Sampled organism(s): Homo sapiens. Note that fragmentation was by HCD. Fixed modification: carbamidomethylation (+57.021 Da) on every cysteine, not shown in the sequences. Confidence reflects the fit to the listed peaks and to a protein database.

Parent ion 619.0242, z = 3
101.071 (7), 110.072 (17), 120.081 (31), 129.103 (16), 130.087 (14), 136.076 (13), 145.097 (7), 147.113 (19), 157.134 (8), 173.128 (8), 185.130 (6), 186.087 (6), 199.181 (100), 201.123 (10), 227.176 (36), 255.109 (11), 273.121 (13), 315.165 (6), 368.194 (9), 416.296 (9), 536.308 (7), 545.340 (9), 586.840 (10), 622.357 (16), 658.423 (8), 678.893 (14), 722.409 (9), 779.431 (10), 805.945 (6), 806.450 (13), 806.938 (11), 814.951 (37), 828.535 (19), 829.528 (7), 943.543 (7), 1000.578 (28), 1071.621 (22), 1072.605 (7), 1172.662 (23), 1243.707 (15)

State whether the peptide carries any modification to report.
Nope.

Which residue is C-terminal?
Lysine (K).

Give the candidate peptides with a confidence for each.
LIANSLATAGDGLIELRK (0.90)

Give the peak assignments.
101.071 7 unassigned
110.072 17 unassigned
120.081 31 unassigned
129.103 16 y1-H2O
130.087 14 y1-NH3
136.076 13 unassigned
145.097 7 unassigned
147.113 19 y1
157.134 8 int(IA-CO)
173.128 8 int(SL-CO)
185.130 6 int(IA)
186.087 6 int(AN)
199.181 100 a2
201.123 10 int(SL)
227.176 36 b2
255.109 11 int(ANS-H2O)
273.121 13 int(ANS)
315.165 6 int(NSL)
368.194 9 unassigned
416.296 9 y3
536.308 7 y10 2+
545.340 9 y4
586.840 10 y11 2+
622.357 16 y12 2+
658.423 8 y5
678.893 14 y13 2+
722.409 9 y14 2+
779.431 10 y15 2+
805.945 6 y16-H2O 2+
806.450 13 y16-NH3 2+
806.938 11 unassigned
814.951 37 y16 2+
828.535 19 y7
829.528 7 unassigned
943.543 7 y8
1000.578 28 y9
1071.621 22 y10
1072.605 7 unassigned
1172.662 23 y11
1243.707 15 y12

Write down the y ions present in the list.
y1, y3, y4, y5, y7, y8, y9, y10, y11, y12, y13, y14, y15 and y16.